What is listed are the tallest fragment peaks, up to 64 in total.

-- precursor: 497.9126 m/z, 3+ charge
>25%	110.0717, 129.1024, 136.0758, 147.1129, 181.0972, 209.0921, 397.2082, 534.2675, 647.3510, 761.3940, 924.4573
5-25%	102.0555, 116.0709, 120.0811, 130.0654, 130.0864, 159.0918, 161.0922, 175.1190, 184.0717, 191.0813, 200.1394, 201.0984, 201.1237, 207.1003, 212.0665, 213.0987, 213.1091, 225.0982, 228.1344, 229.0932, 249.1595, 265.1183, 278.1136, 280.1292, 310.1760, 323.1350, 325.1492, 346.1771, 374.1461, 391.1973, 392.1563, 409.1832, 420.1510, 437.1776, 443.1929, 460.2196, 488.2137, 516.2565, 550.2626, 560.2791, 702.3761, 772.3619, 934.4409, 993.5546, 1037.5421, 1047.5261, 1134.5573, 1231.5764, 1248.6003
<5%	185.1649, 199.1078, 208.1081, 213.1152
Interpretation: EPNNLYNLHSYK (prob. 0.99)
Mods: none; Molecular formula: C67H98N18O21; Matched intensity: 64%; Backbone bonds with an ion: 8 of 11; Measured neutral mass: 1490.716 Da; Residues the ladder does not order: E1-N4
Interpreted peaks: a1+ (102.0555) | immonium H (110.0717) | y1-H2O+ (129.1024) | y1-NH3+ (130.0864) | immonium Y (136.0758) | y1+ (147.1129) | y3++ (199.1078) | internal NL-CO (200.1394) | internal NN-CO (201.0984) | b2-H2O+ (209.0921) | internal HS (225.0982) | internal NL (228.1344) | internal NN (229.0932) | internal YN (278.1136) | y2+ (310.1760) | b3-H2O+ (323.1350) | internal NLY (391.1973) | y3+ (397.2082) | b4-H2O+ (437.1776) | y4-H2O+ (516.2565) | y4+ (534.2675) | b5-H2O+ (550.2626) | y5+ (647.3510) | y6+ (761.3940) | y7+ (924.4573) | y8+ (1037.5421) | y9-NH3+ (1134.5573) | y10-NH3+ (1248.6003)

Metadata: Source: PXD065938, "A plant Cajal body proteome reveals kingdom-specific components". The origin of the sample is Nicotiana benthamiana. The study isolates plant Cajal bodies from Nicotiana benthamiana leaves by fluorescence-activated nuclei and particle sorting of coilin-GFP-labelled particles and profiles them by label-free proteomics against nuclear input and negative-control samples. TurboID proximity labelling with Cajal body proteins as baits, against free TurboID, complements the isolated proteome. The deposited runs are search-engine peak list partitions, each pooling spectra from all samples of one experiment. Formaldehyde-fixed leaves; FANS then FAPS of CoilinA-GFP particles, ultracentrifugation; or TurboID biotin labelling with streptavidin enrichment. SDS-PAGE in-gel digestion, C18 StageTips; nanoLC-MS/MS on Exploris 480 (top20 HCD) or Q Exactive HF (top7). Recorded for this sample: material: leaf; extract: streptavidin-enriched biotinylated proteins; treatment: biotin labelling; method: Q Exactive HF, top7; pooled peak list. Protease used: trypsin. Multiply charged fragments may be listed at their singly charged m/z, since the data were charge-deconvoluted.